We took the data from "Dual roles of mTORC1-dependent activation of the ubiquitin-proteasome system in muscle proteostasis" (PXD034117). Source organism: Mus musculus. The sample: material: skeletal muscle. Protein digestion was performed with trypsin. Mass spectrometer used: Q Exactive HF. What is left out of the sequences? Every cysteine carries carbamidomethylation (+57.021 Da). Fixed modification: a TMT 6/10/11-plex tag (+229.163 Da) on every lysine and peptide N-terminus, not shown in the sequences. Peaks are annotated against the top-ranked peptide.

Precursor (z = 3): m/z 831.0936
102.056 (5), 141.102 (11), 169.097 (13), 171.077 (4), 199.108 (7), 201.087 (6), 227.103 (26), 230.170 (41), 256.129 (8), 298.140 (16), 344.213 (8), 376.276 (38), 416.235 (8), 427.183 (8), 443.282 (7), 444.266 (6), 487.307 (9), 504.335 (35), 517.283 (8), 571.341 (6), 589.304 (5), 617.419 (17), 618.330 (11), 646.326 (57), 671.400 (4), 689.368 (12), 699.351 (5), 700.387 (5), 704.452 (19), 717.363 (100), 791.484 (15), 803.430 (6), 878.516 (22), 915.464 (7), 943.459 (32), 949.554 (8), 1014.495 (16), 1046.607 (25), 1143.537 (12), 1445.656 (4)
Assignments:
376.28,y1 +K
504.34,y2 +Q
617.42,y3 +L
704.45,y4 +S
791.48,y5 +S
878.52,y6 +S
949.55,y7 +A
1046.61,y8 +P
416.24,b2 +GE
517.28,b3 +T
646.33,b4 +E
717.36,b5 +A
943.46,b7 +PE
1014.50,b8 +A
1143.54,b9 +E
1445.66,b12 +TSN
487.31,y2-NH3
344.21,y4-NH3++
699.35,b5-H2O
618.33,a4
689.37,a5
915.46,a7
141.10,internal-AP-CO
169.10,internal-AP
199.11,internal-PE-CO
201.09,internal-EA
227.10,internal-PE
256.13,internal-PAS
298.14,internal-EAP
427.18,internal-EAPE
102.06,imm. E
230.17,whole tag
Call: GETEAPEAETSNPASSSLQK (almost certain)
PTMs: only the fixed ones
Chemical formula: C98[13C]8H173N25[15N]2O41
Monoisotopic mass: 2490.2491 Da
Share of listed intensity explained: 93%
Backbone bonds with an ion: 15 of 19
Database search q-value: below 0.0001
Protein: Rab-interacting lysosomal protein (Rilp, Q5ND29)
Observed mass: 2490.259 Da
Order not fixed by the main ion series: G1-E2, P6-E7, T10-N12